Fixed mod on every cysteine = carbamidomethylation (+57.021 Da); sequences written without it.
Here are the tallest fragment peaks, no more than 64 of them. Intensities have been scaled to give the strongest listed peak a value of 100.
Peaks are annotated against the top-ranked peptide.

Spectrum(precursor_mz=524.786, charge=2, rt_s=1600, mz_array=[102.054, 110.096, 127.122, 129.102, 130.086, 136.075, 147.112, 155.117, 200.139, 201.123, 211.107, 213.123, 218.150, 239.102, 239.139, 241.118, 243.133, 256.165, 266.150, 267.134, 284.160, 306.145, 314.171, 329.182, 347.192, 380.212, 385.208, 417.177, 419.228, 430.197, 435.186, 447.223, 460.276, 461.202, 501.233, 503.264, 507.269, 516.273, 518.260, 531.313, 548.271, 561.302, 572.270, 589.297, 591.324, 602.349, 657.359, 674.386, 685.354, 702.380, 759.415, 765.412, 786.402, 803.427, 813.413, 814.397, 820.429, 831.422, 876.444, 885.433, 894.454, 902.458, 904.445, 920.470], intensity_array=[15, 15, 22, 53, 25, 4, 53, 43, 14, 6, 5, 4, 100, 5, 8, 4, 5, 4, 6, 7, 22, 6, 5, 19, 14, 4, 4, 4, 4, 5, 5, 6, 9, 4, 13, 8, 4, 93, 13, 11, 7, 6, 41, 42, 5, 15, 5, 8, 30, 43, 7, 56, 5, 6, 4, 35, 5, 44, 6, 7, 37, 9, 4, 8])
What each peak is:
147.112  y1
218.150  y2
347.192  y3
460.276  y4
531.313  y5
602.349  y6
765.412  y7
894.454  y8
155.117  b1
284.160  b2
447.223  b3
518.260  b4
589.297  b5
702.380  b6
831.422  b7
902.458  b8
129.102  y1-H2O
130.086  y1-NH3
200.139  y2-H2O
201.123  y2-NH3
329.182  y3-H2O
876.444  y8-H2O
266.150  b2-H2O
267.134  b2-NH3
430.197  b3-NH3
501.233  b4-NH3
572.270  b5-NH3
685.354  b6-NH3
813.413  b7-H2O
814.397  b7-NH3
885.433  b8-NH3
127.122  a1
256.165  a2
419.228  a3
561.302  a5
674.386  a6
803.427  a7
516.273  prec-NH3 2+
243.133  int LE
306.145  int YAA
314.171  int ALE
385.208  int AALE
435.186  int EYAA
102.054  imm E
136.075  imm Y
Hits:
  (+26.02)-KEYAALEAK [fairly confident]
Modified residues: an acetaldehyde adduct on the N-terminus; Theoretical neutral mass: 1047.5601 Da; Backbone bonds with an ion: 8 of 8; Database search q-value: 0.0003; From protein: OmpA/MotB domain protein (Fjoh_2921, A5FFS2); Position in protein: 21-29; Species: Flavobacterium johnsoniae; Measured neutral mass: 1047.557 Da; Stretches of unproven order: none

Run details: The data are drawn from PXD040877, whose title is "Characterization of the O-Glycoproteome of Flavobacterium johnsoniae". Sampled organism(s): Flavobacterium johnsoniae UW101. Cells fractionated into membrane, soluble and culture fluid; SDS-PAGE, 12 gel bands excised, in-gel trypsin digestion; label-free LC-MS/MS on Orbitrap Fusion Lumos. Recorded for this sample: strain: UW101; extract: SDS-PAGE gel bands, trypsin digest. The proteins had been digested by trypsin. Instrument = Orbitrap Fusion Lumos.